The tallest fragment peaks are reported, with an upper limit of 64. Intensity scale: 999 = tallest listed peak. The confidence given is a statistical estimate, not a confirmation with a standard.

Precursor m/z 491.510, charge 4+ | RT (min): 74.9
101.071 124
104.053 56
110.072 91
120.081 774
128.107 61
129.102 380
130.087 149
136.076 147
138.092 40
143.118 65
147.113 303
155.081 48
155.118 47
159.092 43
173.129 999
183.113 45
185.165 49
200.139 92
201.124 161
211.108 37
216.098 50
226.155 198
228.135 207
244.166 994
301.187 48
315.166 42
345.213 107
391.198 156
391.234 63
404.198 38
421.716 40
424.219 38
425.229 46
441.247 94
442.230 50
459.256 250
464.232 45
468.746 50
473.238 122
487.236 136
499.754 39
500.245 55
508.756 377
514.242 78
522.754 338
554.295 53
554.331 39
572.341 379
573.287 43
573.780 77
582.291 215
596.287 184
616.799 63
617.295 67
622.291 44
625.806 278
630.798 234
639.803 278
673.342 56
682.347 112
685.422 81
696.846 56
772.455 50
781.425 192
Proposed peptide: QADRRQSMAFSILNTPK 99%
Matched intensity: 70%
Bond coverage: 10 of 16
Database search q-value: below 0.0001
From protein: Nuclear mitotic apparatus protein 1 (Numa1, E9Q7G0)
Position in protein: 2023-2039
Species: Mus musculus
Observed mass: 1962.011 Da
Order not fixed by the main ion series: Q1-S7
Peak annotations: 101.071: a1, 104.053: immonium M, 120.081: immonium F, 129.102: y1-H2O, 130.087: y1-NH3, 147.113: y1, 173.129: int SI-CO, 183.113: int SI-H2O, 200.139: int LN-CO, 201.124: int SI, 216.098: int QS, 226.155: y2-H2O, 228.135: int LN, 244.166: y2, 345.213: y3, 421.716: b7²⁺, 441.247: y4-H2O, 442.230: y4-NH3, 459.256: y4, 487.236: b8²⁺, 514.242: b9-NH3²⁺, 522.754: b9²⁺, 554.331: y5-H2O, 572.341: y5, 596.287: b10²⁺, 630.798: b11-H2O²⁺, 639.803: b11²⁺, 685.422: y6, 772.455: y7

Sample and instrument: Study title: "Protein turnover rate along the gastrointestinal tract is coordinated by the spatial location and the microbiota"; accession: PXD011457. Organism of origin: Mus musculus. Sample details: fraction: SAX fraction pH 11. enzyme=trypsin. Peptides were fragmented with HCD.